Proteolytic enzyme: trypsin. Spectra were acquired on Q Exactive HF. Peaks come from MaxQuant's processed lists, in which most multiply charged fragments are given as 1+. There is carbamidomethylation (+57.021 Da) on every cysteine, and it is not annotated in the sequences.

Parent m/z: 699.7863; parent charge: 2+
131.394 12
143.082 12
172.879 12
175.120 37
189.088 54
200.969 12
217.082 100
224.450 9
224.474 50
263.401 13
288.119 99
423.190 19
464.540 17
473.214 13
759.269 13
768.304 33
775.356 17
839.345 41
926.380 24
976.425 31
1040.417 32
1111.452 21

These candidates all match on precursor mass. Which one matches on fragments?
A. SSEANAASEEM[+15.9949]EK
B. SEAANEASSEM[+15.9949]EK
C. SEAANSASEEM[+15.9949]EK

The answer is C, SEAANSASEEM[+15.9949]EK.

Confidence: 0.99
Assignments:
| m/z | ion |
|---|---|
| 423.190 | y3 |
| 768.304 | y6 |
| 839.345 | y7 |
| 926.380 | y8 |
| 1040.417 | y9 |
| 1111.452 | y10 |
| 217.082 | b2 |
| 288.119 | b3 |
| 976.425 | y9-CH4SO |
| 189.088 | a2 |
| 143.082 | internal-AA |